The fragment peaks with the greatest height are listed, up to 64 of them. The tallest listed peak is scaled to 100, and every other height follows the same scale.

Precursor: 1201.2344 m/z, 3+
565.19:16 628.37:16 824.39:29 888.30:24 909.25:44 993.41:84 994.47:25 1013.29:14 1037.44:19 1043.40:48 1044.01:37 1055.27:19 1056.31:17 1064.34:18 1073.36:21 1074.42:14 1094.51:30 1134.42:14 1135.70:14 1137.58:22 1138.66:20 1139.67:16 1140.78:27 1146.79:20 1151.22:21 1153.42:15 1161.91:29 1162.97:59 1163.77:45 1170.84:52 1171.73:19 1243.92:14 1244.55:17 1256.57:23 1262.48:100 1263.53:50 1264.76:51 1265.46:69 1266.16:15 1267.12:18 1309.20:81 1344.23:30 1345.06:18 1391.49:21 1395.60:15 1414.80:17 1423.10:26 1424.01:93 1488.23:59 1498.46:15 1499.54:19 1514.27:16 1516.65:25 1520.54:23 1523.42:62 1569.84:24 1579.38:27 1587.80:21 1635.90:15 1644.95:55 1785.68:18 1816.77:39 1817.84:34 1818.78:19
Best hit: DAKNQAEGTASPASSTPTAPAEKEPTAPTTESKTTE
Estimated probability: 90%
Modified residues: none
Molecular formula: C148H241N41O63
Error: -2.8 ppm
Backbone bonds with an ion: 15 of 35
Species: Schizosaccharomyces pombe
Precursor neutral mass: 3600.681 Da
Order not shown by the fragments: A2-Q5, G8-T9, A10-S11, P12-S14, P17-A19, P20-K23, P25-T26, P28-E31, S32-E36
Fragment matches: 1262.48 [y12], 993.41 [y9], 1265.46 [y25++], 1523.42 [y31++], 1162.97 [y35+++], 1170.84 [b24++], 1263.53 [y12 iso1], 1043.40 [y20++], 1816.77 [y17], 1817.84 [y17 iso1], 1344.23 [y27++], 1094.51 [y21++], 1423.10 [y29++], 1516.65 [b16], 994.47 [y9 iso1], 1137.58 [y22++], 1391.49 [y13], 1073.36 [b11], 1499.54 [b16-NH3], 1055.27 [b11-H2O], 1785.68 [b19], 1064.34 [y10], 1244.55 [y12-H2O], 628.37 [b6], 1514.27 [y31-H2O++], 565.19 [y5], 1153.42 [b12-NH3], 1074.42 [b11 iso1], 1013.29 [b31+++]

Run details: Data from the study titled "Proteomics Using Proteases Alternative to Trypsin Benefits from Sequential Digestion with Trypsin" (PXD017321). The origin of the sample is Schizosaccharomyces pombe OY26. Conditions of this sample: strain: oy26; material: whole cell lysate; extract: in-gel digest with AspN. The proteins had been digested by Asp-N. MS instrument: LTQ Orbitrap Elite | fragmentation: CID. Expect fragment mass errors of up to 0.5 m/z.